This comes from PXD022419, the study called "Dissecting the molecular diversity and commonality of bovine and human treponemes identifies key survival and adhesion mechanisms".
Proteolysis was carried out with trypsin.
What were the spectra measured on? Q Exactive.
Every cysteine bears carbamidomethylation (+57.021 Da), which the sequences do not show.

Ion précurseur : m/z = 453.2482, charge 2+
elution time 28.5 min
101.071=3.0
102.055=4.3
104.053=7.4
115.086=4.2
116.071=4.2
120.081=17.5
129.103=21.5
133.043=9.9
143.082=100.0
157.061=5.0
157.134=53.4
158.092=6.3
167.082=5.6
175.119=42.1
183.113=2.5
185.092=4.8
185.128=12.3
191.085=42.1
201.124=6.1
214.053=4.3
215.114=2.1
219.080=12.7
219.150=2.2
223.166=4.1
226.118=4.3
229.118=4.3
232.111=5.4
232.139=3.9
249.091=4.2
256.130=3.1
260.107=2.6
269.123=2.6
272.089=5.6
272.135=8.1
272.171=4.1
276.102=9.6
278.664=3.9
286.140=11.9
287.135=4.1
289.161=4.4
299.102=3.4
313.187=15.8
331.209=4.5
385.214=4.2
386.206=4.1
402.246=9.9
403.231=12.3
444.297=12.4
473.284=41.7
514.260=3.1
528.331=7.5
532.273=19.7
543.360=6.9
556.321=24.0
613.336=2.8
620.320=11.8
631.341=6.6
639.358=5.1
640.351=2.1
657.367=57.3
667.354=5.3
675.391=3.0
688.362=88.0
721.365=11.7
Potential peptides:
1) ALTM[Oxidation]ALNR [99%]
Mass error: +2.0 ppm; Matched intensity: 35%; Backbone bonds with an ion: 6 of 7; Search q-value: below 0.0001; Precursor neutral mass: 904.482 Da; Order not fixed by the main ion series: A1-L2
Interpreted peaks: y1 at 175.119 | y2 at 289.161 | y3 at 402.246 | y4 at 473.284 | y5 at 620.320 | y6 at 721.365 | b2 at 185.128 | y1-NH3 at 158.092 | y2-NH3 at 272.135 | y5-CH4SO at 556.321 | y6-CH4SO at 657.367 | a2 at 157.134 | immonium M at 104.053
Likely also present: SMGVEVER (2+, m/z 453.72): b2 at 219.080 | b3 at 276.102 | y3 at 403.231 | y4 at 532.273 | y5 at 631.341 | y6 at 688.362